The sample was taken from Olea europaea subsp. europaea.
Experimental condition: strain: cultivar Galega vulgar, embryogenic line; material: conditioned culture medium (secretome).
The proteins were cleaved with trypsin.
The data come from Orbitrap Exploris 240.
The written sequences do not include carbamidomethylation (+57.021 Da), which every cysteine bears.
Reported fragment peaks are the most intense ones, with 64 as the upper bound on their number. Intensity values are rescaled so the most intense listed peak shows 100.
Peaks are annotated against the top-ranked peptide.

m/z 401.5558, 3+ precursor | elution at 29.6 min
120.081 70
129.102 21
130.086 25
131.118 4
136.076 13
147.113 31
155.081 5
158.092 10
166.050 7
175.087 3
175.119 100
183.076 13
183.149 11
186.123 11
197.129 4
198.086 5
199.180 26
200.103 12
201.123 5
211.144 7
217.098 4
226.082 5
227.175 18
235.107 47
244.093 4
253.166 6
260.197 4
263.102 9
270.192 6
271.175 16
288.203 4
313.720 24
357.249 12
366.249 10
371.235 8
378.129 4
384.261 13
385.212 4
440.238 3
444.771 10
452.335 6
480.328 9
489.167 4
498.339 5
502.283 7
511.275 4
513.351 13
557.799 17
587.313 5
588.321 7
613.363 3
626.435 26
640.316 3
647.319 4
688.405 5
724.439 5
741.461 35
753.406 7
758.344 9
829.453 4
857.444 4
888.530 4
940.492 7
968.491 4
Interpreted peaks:
- 147.113: y1
- 260.197: y2
- 357.249: y3
- 513.351: y4
- 626.435: y5
- 313.720: y5^2+
- 741.461: y6
- 371.235: y6^2+
- 888.530: y7
- 444.771: y7^2+
- 502.283: y8^2+
- 200.103: b2
- 129.102: y1-H2O
- 130.086: y1-NH3
- 724.439: y6-NH3
- 557.799: y9-NH3^2+
- 183.076: b2-NH3
- 378.129: internal DFD
- 480.328: internal LRPL
- 120.081: imm(F)
Leading candidate: AQDFDLRPLK, confident, 99%
Formula: C54H87N15O16; Precursor error: +0.0 ppm; Intensity explained: 44%; Precursor neutral mass: 1201.646 Da; Residues the ladder does not order: A1-Q2